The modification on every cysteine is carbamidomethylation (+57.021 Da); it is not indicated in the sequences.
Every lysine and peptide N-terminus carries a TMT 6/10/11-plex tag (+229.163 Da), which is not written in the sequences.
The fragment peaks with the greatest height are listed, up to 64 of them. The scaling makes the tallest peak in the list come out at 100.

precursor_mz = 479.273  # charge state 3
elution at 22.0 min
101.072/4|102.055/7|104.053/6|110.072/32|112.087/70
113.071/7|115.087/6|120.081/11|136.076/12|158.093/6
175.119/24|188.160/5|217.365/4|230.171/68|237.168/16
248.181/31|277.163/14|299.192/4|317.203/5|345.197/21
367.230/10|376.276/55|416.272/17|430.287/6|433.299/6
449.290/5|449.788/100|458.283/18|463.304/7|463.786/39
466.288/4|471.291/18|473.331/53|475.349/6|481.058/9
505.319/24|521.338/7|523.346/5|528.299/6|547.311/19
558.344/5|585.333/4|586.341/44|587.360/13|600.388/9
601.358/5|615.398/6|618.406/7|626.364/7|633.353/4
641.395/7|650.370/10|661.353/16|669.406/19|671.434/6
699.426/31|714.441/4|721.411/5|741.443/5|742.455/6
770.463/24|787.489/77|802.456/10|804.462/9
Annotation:
immonium M: 104.053
intact tag: 230.171
y2++: 237.168
b1+: 317.203
y1+: 376.276
b2+: 416.272
y2+: 473.331
b3+: 547.311
b4+: 661.353
First choice: SVMNTSNPK (confidence 99%)
Mods: only the fixed ones
Molecular formula: C55[13C]8H108N14[15N]2O19S
Backbone bonds with an ion: 6 of 8
Protein: Probable phospholipid-transporting ATPase IIB (Atp9b, D4ABB8)
Protein positions: 359-367
Protein's organism: Rattus norvegicus
Residues whose order the peaks leave open: T5-N7

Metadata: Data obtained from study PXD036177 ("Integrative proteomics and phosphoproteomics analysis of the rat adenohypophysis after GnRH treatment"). Sample source (organism): Rattus norvegicus. Recorded for this sample: material: adenohypophysis; multiplexed conditions: negative control and GnRH (gonadorelin) treated. The enzyme used for digestion was trypsin. The instrument was Q Exactive HF, and the fragmentation method was HCD.